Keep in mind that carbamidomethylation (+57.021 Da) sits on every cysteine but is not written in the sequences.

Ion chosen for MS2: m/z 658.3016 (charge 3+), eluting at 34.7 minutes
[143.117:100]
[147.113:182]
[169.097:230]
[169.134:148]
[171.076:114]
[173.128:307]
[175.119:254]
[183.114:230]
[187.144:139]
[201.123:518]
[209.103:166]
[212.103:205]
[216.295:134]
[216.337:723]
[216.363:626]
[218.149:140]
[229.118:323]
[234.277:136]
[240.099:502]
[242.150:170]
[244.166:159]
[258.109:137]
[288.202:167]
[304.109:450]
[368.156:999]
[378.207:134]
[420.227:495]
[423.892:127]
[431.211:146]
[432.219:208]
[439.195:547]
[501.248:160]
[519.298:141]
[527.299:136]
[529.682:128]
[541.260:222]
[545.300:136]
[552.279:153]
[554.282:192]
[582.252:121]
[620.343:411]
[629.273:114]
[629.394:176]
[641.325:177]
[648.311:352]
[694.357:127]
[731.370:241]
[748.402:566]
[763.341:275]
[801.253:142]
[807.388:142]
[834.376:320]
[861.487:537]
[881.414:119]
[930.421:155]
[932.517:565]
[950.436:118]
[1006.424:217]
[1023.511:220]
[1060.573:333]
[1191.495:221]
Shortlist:
1) IDYRPHGGAGDADFYYR | 0.99
Modifications: none
Error: -1.7 ppm
Explained intensity: 17%
Bond coverage: 8 of 16
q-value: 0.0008
Protein: Chloride channel CLIC-like protein 1 (CLCC1, Q1LZF8)
Protein positions: 385-401
Measured neutral mass: 1971.883 Da
Fragment assignments:
- y1, 175.119
- a2, 201.123
- b2, 229.118
- y3, 501.248
- y4, 648.311
- y5, 763.341
- y6, 834.376
- b9-NH3, 950.436
- y8, 1006.424
- y11, 1191.495

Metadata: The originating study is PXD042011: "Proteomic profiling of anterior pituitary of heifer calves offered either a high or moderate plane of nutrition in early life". The sample originates from Bos taurus. Experimental condition: material: anterior pituitary; time: 21 weeks of age. The proteins underwent trypsin digestion. These are HCD spectra acquired on Q Exactive HF.